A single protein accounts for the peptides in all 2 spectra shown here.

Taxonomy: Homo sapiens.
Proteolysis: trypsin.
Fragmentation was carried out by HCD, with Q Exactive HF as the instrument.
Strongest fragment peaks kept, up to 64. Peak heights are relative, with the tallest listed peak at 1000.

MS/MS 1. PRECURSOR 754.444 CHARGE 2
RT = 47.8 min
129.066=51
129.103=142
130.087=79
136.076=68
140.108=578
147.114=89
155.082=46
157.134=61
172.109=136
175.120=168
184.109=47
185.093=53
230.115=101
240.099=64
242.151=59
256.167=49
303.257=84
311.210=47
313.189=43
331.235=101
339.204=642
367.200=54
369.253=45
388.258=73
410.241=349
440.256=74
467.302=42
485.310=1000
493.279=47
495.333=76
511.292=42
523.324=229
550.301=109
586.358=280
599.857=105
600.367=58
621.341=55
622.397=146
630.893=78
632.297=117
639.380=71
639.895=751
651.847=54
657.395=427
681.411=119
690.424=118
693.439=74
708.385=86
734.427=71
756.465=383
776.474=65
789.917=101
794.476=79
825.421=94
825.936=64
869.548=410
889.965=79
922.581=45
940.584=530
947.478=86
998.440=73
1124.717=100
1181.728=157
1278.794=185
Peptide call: GATPGK[Propionyl]ALVATPGK[Propionyl]K
ID confidence: 90%
Not ruled out: -
Fragment matches: 147.114 (y1), 331.235 (y2), 388.258 (y3), 485.310 (y4), 586.358 (y5), 657.395 (y6), 756.465 (y7), 869.548 (y8), 940.584 (y9), 1124.717 (y10), 1181.728 (y11), 1278.794 (y12), 639.895 (y12^2), 690.424 (y13^2), 129.066 (b2), 230.115 (b3), 129.103 (y1-18), 130.087 (y1-17), 467.302 (y4-18), 639.380 (y6-18), 922.581 (y9-18), 630.893 (y12-18^2), 681.411 (y13-18^2), 550.301 (b6-18), 621.341 (b7-18), 734.427 (b8-18), 155.082 (int PG), 242.151 (int GK[Propionyl]), 256.167 (int K[Propionyl]A), 313.189 (int GK[Propionyl]A), 339.204 (int PGK[Propionyl]), 369.253 (int K[Propionyl]AL), 410.241 (int PGK[Propionyl]A), 440.256 (int TPGK[Propionyl]), 523.324 (int PGK[Propionyl]AL), 622.397 (int PGK[Propionyl]ALV)

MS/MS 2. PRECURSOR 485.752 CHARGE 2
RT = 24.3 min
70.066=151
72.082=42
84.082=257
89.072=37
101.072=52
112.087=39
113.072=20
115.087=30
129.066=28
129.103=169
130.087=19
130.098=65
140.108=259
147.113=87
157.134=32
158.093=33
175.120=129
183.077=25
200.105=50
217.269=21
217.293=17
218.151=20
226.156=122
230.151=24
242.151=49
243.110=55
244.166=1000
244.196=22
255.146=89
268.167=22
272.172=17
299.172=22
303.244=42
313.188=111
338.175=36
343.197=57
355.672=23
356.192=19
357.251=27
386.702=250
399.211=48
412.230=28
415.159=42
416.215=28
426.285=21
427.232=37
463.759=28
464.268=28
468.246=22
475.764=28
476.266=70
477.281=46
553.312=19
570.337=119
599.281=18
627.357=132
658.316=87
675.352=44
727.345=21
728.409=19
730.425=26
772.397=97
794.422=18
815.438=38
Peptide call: AGK[Propionyl]NQGDPK
ID confidence: 90%
Not ruled out: -
Fragment matches: 147.113 (y1), 244.166 (y2), 416.215 (y4), 658.316 (y6), 129.066 (b2), 313.188 (b3), 427.232 (b4), 727.345 (b7), 129.103 (y1-18), 130.087 (y1-17), 226.156 (y2-18), 101.072 (a2), 356.192 (int GK[Propionyl]N), 415.159 (int NQGD), 70.066 (Imm-P), 84.082 (Imm-K-17)

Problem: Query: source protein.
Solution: Nucleolin (NCL, P19338).

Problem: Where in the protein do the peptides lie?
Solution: AGKNQGDPK (7-15), GATPGKALVATPGKK (111-125).

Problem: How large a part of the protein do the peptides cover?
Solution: They cover 24 of 710 residues (3%).